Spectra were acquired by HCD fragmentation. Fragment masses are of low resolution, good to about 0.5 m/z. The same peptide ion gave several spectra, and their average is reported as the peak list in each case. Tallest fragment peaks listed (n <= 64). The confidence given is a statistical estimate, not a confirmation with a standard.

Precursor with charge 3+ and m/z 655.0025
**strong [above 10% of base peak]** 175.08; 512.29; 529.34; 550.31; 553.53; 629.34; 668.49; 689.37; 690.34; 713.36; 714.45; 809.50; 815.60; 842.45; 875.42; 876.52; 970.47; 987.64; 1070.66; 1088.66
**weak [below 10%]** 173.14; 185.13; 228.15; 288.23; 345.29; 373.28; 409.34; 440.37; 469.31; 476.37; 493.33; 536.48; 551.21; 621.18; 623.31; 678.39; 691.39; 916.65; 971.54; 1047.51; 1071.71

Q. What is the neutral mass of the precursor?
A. Taking the proton mass 1.00728 off the m/z and then multiplying by 3 gives 1961.986 Da.

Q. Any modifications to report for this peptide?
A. Yes, modified as follows: carbamidomethylation on C12 and carbamidomethylation on C15.

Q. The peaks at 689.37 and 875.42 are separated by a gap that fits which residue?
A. Measured gap 186.05 versus residue mass 186.08: a match to tryptophan (W).

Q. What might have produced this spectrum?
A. KLVVIDFTATWC(cam)PPC(cam)R
Assignment confidence: 0.99

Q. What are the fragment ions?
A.
y4 529.34
y5 689.37
y6 875.42
y5 isotope 690.34
y4-NH3 512.29
b6 668.49
y1 175.08
b7 815.60
b10-H2O 1070.66
b10 1088.66
y6 isotope 876.52
b9 987.64
b5 553.53
b8 916.65
b10-H2O isotope 1071.71
b4 440.37
y8 1047.51
y5++ 345.29